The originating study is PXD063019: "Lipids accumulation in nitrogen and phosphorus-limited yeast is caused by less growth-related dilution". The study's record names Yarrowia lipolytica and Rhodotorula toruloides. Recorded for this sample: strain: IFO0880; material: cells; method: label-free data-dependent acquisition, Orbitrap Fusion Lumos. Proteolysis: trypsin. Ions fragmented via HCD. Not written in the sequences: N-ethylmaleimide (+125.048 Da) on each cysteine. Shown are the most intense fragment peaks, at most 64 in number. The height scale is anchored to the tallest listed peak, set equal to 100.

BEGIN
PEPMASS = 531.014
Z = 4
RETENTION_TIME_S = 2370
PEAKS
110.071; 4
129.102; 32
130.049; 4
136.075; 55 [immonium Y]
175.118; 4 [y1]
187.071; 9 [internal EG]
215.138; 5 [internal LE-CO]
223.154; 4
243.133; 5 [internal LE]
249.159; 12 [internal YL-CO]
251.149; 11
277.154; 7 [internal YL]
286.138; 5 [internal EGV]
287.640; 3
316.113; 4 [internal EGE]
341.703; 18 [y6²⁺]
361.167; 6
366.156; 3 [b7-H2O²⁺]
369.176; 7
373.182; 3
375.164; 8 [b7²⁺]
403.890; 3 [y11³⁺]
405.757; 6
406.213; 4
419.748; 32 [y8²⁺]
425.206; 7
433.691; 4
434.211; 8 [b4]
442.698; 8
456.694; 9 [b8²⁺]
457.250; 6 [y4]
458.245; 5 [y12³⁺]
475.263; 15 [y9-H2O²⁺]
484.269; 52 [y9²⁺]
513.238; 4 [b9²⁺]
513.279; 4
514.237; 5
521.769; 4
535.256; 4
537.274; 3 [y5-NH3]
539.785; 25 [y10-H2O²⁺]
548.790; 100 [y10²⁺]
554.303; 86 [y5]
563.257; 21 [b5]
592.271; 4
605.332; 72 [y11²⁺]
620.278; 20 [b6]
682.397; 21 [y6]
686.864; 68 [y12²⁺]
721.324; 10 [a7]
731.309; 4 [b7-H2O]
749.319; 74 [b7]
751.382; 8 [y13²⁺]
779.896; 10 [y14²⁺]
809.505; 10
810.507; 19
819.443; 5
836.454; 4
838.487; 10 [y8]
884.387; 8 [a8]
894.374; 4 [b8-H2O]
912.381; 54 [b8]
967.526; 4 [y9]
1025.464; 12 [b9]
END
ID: GRGYEGEYLEEGVKPPNAR
P(correct): 99%
Modifications: none; Monoisotopic mass: 2120.0287 Da